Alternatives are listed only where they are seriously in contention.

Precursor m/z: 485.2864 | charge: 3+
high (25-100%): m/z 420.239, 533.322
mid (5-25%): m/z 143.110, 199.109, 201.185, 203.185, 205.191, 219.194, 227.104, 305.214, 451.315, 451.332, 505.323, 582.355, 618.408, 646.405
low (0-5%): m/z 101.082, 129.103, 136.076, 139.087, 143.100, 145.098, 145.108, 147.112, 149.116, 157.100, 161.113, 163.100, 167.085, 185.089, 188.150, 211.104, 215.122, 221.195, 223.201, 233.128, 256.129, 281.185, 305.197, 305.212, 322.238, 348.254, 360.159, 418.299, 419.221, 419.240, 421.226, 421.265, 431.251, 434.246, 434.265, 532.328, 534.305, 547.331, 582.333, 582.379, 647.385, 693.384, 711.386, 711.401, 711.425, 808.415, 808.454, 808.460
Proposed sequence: [iTRAQ8plex]-DLLPEMK[iTRAQ8plex] [very strong, 98%]
Theoretical neutral mass: 1452.8472 Da
Mass error: -6.7 ppm
Backbone bonds with an ion: 6 of 6
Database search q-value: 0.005
Residues whose order the peaks leave open: none
Assignments:
internal-PE-CO 199.109
internal-PE 227.104
whole tag 305.212
b1 420.239
y1 451.315
a2 505.323
b2 533.322
y2 582.355
a3 618.408
b3 646.405
y3-H2O 693.384
y3 711.401
y4 808.454

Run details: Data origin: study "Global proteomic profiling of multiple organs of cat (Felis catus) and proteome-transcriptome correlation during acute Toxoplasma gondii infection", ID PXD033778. The sample material stems from Felis catus. Cats were orally infected with Toxoplasma gondii PRU cysts or given PBS, and six organs were harvested on day 7 post-infection. iTRAQ 8-plex proteomics compared infected and control cats in each organ. Conditions of this sample: time: 7 days post-infection. Peptides were generated by digestion with trypsin. Measured on TripleTOF 5600.